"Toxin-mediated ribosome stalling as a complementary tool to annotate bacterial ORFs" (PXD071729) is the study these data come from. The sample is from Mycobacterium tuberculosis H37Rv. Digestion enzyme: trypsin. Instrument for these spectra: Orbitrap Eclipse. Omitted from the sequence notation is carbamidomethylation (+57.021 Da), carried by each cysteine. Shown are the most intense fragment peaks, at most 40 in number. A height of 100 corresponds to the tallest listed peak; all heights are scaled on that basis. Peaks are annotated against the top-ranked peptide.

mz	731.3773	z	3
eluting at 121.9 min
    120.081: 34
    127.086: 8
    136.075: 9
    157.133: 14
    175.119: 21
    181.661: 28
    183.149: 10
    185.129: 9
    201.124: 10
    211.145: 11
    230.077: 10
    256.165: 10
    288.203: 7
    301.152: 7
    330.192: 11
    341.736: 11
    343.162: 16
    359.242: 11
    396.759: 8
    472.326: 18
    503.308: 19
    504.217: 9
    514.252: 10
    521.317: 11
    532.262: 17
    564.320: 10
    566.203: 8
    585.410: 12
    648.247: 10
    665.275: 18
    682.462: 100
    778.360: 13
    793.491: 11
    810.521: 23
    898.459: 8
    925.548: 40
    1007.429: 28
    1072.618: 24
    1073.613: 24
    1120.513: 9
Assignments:
  175.119 y1
  288.203 y2
  359.242 y3
  472.326 y4
  585.410 y5
  682.462 y6
  341.736 y6²⁺
  810.521 y7
  925.548 y8
  1072.618 y9
  566.203 b5
  665.275 b6
  778.360 b7
  1007.429 b9
  1120.513 b10
  793.491 y7-NH3
  648.247 b6-NH3
  157.133 LA-CO internal
  183.149 PL-CO internal
  185.129 LA internal
  211.145 PL internal
  230.077 ND internal
  343.162 IND internal
  120.081 imm(F)
  136.075 imm(Y)
  1073.613 y9 iso1
Ranked matches:
* YAGCNVINDLFDQPLLALR (near certain, 99%)
Formula: C98H154N26O29S
Matched intensity: 75%
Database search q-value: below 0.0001